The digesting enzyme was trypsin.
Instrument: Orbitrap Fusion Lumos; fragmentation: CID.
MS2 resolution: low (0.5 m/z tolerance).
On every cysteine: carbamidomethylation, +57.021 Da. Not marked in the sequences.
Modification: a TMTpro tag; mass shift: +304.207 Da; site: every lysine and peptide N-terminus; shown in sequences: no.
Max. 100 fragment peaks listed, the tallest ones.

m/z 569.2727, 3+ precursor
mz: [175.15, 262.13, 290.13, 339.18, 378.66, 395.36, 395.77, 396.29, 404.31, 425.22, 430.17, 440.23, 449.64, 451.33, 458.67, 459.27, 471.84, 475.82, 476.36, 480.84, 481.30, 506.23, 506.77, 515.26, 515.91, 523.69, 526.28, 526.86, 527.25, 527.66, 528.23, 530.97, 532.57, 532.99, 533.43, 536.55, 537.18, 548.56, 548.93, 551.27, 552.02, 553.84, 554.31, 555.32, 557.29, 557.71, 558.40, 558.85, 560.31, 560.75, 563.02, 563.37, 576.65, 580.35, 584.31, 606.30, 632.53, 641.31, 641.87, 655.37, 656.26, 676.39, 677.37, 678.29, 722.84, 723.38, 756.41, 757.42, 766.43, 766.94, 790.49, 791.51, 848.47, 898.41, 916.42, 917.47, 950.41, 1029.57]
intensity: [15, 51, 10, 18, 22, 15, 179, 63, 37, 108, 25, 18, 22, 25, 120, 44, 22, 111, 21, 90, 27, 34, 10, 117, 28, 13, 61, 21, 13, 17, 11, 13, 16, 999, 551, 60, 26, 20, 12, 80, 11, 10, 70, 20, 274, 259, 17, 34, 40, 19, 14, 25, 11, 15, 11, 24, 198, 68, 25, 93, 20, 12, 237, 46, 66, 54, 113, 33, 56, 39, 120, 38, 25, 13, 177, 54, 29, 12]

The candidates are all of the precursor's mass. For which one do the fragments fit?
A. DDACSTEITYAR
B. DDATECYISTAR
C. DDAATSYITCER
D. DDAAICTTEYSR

D, sequence DDAAICTTEYSR. How many b and y ions match? 3 for A, 2 for B, 7 for C and 15 for D.

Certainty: 99%
Explained peaks: y2 = 262.13, y6++ = 378.66, b5++ = 395.77, y3 = 425.22, y7++ = 458.67, b6++ = 475.82, y8++ = 515.26, b7++ = 526.28, y4 = 554.31, y4 isotope = 555.32, b3 = 606.30, b9-H2O++ = 632.53, b9++ = 641.31, y5 = 655.37, y5 isotope = 656.26, b4 = 677.37, b4 isotope = 678.29, b10++ = 722.84, y6 = 756.41, b11++ = 766.43, b5 = 790.49, b5 isotope = 791.51, y7 = 916.42, y7 isotope = 917.47, b6 = 950.41